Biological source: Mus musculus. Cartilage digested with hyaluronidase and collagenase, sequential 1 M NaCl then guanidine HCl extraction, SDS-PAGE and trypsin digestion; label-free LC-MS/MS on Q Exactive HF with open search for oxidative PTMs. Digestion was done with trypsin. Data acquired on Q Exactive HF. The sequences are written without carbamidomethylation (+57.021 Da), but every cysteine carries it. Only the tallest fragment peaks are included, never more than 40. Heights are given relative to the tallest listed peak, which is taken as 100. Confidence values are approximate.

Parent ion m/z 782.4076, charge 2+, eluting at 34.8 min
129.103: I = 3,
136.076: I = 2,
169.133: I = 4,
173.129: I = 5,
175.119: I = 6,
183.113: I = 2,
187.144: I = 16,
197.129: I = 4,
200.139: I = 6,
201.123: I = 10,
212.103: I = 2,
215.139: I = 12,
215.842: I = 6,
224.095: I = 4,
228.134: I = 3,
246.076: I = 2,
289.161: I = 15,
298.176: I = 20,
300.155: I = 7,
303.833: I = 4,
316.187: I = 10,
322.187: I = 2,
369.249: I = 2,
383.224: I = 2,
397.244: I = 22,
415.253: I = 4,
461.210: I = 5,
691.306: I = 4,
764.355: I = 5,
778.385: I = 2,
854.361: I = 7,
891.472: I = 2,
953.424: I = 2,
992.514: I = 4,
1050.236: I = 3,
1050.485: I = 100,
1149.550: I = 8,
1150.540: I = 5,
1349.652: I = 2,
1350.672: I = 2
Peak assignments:
Y immonium	136.076
internal TV-28	173.129
y1	175.119
internal TV-18	183.113
a2	187.144
b2-18	197.129
internal TV	201.123
b2	215.139
y3	289.161
b3-18	298.176
b3	316.187
b4-18	397.244
b4	415.253
y5	461.210
y7	691.306
y8	854.361
y9	953.424
y10	1050.485
y11	1149.550
y13	1349.652
Top candidate: TITVVPVYTEGDGGR
Estimated probability: 0.99
Formula: C68H110N18O24
Theoretical neutral mass: 1562.7940 Da
Precursor mass error: +4.2 ppm
Matched intensity: 79%
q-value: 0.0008
Protein's organism: Mus musculus
Observed mass: 1562.801 Da
Order taken from the database: T1-I2, T9-E10, G11-D12